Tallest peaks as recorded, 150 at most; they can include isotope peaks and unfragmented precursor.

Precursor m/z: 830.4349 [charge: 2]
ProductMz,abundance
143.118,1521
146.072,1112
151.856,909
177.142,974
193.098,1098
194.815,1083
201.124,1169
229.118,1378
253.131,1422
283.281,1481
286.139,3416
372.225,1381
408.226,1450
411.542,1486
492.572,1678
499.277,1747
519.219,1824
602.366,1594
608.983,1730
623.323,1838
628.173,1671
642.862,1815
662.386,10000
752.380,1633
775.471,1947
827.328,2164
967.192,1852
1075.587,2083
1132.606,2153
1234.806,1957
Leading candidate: DLGLEDNQLGPFLTK (0.90)
Modified residues: none
Calculated monoisotopic mass: 1658.8516 Da
Mass error: +2.2 ppm
Matched intensity: 35%
Bond coverage: 5 of 14
Protein match: Transcription termination factor 3, mitochondrial (Mterf3, Q8R3J4)
Position in protein: 192-206
Taxon: Mus musculus
Measured neutral mass: 1658.855 Da
Order not fixed by the main ion series: D1-L2, L4-E5, D6-Q8, G10-K15
Marked peaks:
662.39: y6
286.14: b3
1132.61: y10
775.47: y7
229.12: b2
201.12: a2

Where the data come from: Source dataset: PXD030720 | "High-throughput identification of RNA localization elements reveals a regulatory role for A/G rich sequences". The sample was prepared from Mus musculus. The sample: material: RNA pull-down eluate from differentiated neuronal cell lysate; extract: desthiobiotinylated RNA affinity purification. The protease here was trypsin. Mass spectrometer used: Q Exactive HF. Processing: isotope clusters collapsed and converted to charge 1; other peaks left as measured.